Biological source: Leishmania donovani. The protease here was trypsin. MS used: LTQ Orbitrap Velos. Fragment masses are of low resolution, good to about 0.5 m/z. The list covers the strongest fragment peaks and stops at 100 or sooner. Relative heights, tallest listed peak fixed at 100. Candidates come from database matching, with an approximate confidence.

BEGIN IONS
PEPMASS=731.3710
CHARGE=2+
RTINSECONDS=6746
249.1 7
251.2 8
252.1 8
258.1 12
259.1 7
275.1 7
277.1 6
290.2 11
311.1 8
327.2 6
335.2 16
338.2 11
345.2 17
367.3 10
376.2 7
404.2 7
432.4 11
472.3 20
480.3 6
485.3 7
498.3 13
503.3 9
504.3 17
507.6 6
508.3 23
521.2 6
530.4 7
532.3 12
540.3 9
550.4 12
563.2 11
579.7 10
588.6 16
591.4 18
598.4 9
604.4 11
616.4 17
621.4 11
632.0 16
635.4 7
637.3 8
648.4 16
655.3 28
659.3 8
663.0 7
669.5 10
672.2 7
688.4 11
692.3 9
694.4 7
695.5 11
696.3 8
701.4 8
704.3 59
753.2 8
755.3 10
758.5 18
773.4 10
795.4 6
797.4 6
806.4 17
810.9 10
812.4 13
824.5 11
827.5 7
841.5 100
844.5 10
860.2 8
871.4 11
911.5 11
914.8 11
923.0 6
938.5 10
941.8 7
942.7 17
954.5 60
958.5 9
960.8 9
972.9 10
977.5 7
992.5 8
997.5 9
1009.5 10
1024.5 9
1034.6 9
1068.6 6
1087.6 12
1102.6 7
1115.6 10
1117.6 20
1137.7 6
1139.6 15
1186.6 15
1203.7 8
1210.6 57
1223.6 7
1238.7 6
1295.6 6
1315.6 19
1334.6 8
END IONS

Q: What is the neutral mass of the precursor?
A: 1460.727 Da, where the mass equals 2 times (m/z − 1.00728).

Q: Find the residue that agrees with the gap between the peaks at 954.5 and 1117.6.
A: Subtraction gives 163.1, which matches the residue mass of tyrosine (Y) (163.1).

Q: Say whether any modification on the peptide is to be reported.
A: Yes. Modification list: acetylation on the N-terminus.

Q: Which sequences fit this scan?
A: [Acetyl]-TSNYIHLSEVEK, firm

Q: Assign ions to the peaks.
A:
841.5 y7
954.5 y8
704.3 y6
508.3 b4
1117.6 y9
1315.6 b11
758.5 b6
591.4 y5
616.4 y10++
345.2 b3
504.3 y4
1186.6 b10
1087.6 b9
621.4 b5
871.4 b7
958.5 b8
480.3 a4
327.2 b3-H2O

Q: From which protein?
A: Cytochrome b5-like Heme/Steroid binding domain family protein (CGC20_7760, A0A3S7WQZ7), residues 2 to 13.

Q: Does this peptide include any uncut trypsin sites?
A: None present.

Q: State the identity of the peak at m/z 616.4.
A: The peak at m/z 616.4 comes from y10++, that is, the last 10 residues (NYIHLSEVEK), charge 2+.

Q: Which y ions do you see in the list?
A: y4, y5, y6, y7, y8, y9 and y10.